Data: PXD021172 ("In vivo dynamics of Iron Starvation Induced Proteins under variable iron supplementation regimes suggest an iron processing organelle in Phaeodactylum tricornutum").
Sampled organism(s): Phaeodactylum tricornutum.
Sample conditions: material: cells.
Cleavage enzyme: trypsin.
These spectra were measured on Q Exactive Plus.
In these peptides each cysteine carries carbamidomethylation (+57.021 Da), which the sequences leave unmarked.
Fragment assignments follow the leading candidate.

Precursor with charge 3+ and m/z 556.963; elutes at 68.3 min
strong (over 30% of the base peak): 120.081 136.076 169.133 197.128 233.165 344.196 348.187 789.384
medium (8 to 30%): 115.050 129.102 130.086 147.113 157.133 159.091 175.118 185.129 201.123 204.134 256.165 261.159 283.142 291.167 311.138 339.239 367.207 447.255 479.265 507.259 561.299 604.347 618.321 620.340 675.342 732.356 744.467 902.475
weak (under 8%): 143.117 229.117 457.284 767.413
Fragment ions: y_1 (147.113) | y_2 (204.134) | y_3 (291.167) | y_4 (348.187) | y_5 (447.255) | y_6 (561.299) | y_7 (618.321) | y_8 (675.342) | y_9 (732.356) | y_10 (789.384) | y_11 (902.475) | b_2 (261.159) | b_4 (457.284) | b_5 (604.347) | b_6 (767.413) | y_1-H2O (129.102) | y_1-NH3 (130.086) | a_2 (233.165) | int. GG (115.050) | int. PV-CO (169.133) | int. PV (197.128) | int. FY-CO (283.142) | int. FY (311.138) | int. FPV (344.196) | int. PVFY (507.259) | int. PVFYL (620.340) | imm(F) (120.081) | imm(Y) (136.076)
Plausible peptides: {"LFPVFYLGGGGNVGSGK": 0.99}
Mods: none
Calculated mass: 1667.8671 Da
Explained intensity: 84%
Bond coverage: 14 of 16
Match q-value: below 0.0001
Protein: DUF1731 domain-containing protein (PTTT1_LOCUS2606, A0A8J9TD36)
Location: 133-149
Precursor neutral mass: 1667.867 Da
Residues whose order the peaks leave open: L1-F2, P3-V4